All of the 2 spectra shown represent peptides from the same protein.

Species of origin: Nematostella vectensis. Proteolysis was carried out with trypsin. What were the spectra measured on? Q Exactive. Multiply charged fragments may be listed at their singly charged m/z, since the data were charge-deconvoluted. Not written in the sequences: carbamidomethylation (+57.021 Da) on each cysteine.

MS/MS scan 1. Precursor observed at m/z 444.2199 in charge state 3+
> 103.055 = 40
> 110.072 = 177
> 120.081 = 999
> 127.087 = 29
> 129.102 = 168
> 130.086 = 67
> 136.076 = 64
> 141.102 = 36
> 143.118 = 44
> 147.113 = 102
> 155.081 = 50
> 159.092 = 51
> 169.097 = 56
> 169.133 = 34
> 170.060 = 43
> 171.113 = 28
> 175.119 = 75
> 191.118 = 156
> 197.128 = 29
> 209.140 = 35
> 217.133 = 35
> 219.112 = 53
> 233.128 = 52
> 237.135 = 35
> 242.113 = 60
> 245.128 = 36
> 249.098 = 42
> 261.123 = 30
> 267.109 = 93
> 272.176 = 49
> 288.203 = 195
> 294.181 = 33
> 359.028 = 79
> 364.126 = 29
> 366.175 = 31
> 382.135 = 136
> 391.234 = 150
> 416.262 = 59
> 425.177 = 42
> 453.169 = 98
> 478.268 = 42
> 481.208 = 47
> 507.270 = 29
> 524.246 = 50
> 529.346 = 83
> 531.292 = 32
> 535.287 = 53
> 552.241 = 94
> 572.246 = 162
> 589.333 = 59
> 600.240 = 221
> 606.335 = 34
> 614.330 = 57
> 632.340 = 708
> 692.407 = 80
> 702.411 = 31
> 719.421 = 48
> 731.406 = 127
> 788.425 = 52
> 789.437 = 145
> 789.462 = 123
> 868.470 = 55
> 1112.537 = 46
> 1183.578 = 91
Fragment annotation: imm F 120.081 | y(6) 632.340 | b(5) 600.240 | imm H 110.072 | y(1)-H2O 129.102 | a(5) 572.246 | a(2) 191.118 | y(3) 391.234 | int DEH 382.135 | y(7) 731.406 | y(1) 147.113 | int ADEH 453.169 | int EH 267.109 | y(11) 1183.578 | y(1)-NH3 130.086 | int PGS 242.113 | y(6)-H2O 614.330 | y(8) 868.470 | y(5) 535.287 | b(2) 219.112 | int PG 155.081 | y(10) 1112.537 | y(4) 478.268 | int EH-H2O 249.098 | int PF 245.128 | int HV 237.135 | int HV-CO 209.140 | int PF-CO 217.133 | int VP-CO 169.133 | y(2) 294.181 | int EHV 366.175 | int VP 197.128 | int PG-CO 127.087 | int DEH-H2O 364.126
ID: FADEHVPGSPFK
Assignment confidence: near certain, 99%
Runners-up: none in contention

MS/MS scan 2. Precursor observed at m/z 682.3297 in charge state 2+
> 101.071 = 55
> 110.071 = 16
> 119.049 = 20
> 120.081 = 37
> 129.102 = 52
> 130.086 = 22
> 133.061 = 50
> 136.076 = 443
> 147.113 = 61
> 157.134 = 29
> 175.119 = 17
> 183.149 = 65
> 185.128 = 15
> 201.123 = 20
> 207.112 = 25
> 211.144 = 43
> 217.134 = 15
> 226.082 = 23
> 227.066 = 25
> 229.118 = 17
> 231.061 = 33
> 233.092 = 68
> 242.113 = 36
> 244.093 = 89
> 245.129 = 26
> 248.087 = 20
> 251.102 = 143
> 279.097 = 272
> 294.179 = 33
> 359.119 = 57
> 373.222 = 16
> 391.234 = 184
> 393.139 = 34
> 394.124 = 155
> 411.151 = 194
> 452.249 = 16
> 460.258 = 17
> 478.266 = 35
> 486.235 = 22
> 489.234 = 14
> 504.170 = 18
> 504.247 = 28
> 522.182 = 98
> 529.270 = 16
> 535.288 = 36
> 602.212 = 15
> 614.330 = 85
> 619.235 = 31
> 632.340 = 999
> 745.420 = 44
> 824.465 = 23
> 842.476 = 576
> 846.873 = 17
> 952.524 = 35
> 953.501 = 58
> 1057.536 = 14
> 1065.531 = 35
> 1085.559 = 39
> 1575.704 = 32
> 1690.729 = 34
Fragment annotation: y(6) 632.340 | y(8) 842.476 | imm Y 136.076 | b(2) 279.097 | y(3) 391.234 | b(3) 394.124 | a(2) 251.102 | b(4) 522.182 | int DQ 244.093 | y(6)-H2O 614.330 | int PI-CO 183.149 | y(1) 147.113 | y(9)-NH3 953.501 | int DDQ 359.119 | imm Q 101.071 | y(1)-H2O 129.102 | y(7) 745.420 | int PI 211.144 | y(10) 1085.559 | imm F 120.081 | y(5) 535.288 | int PGS 242.113 | y(4) 478.266 | y(9)-H2O 952.524 | y(2) 294.179 | int DD 231.061 | b(5) 619.235 | int PF 245.129 | y(8)-H2O 824.465 | int PGSPF 486.235 | y(1)-NH3 130.086 | b(4)-H2O 504.170 | y(4)-H2O 460.258 | y(3)-H2O 373.222 | int PIPGS 452.249 | b(5)-NH3 602.212 | int PF-CO 217.134
ID: YDDQPIPGSPFK
Assignment confidence: near certain, 99%
Runners-up: none in contention

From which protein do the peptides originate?
Calponin-homology (CH) domain-containing protein (NEMVEDRAFT_v1g239614, A7RNL3).